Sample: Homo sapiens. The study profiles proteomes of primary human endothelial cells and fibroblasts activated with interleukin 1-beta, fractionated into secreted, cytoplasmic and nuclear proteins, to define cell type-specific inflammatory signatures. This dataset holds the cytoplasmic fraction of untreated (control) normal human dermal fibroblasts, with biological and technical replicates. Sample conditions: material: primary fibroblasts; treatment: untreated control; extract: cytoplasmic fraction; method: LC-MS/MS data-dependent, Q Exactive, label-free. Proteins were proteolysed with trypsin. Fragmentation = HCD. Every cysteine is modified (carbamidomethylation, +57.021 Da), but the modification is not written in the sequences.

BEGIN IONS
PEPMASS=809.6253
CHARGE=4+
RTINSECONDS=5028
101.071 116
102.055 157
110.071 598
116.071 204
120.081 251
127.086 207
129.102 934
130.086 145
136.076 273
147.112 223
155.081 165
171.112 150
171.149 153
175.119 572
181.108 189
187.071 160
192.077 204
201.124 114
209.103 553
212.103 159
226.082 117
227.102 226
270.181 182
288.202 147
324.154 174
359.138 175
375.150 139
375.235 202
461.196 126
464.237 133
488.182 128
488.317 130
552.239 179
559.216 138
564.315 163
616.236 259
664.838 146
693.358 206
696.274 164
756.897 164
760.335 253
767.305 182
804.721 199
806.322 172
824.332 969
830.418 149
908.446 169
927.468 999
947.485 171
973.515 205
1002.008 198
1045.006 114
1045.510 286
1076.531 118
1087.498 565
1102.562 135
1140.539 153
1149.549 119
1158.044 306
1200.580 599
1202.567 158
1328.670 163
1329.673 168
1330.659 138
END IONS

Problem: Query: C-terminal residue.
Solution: Arginine (R).

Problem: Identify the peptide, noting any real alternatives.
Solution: AHPNM(ox)EAGPPESGESTDALKLCPHEEFLR
Posterior probability: 0.99

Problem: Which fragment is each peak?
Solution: 102.055: immonium E, 110.071: immonium H, 120.081: immonium F, 127.086: GP-CO internal, 155.081: GP internal, 175.119: y(1), 181.108: a(2), 187.071: GE internal, 209.103: b(2), 212.103: PN internal, 227.102: PE internal, 288.202: y(2), 324.154: PPE internal, 359.138: PNM(ox) internal, 375.150: b(7)-H2O++, 461.196: b(9)++, 464.237: y(7)++, 488.182: PNM(ox)E internal, 559.216: PNM(ox)EA internal, 564.315: y(4), 616.236: PNM(ox)EAG internal, 664.838: y(10)++, 693.358: y(5), 696.274: b(6), 756.897: y(12)++, 760.335: b(8)-CH4SO, 767.305: b(7), 804.721: y(21)+++, 806.322: b(8)-H2O, 824.332: b(8), 830.418: y(6), 908.446: y(15)++, 927.468: y(7), 1045.006: y(18)++, 1087.498: y(8), 1149.549: y(20)-NH3++, 1158.044: y(20)++, 1200.580: y(9), 1328.670: y(10), 1329.673: y(10) isotope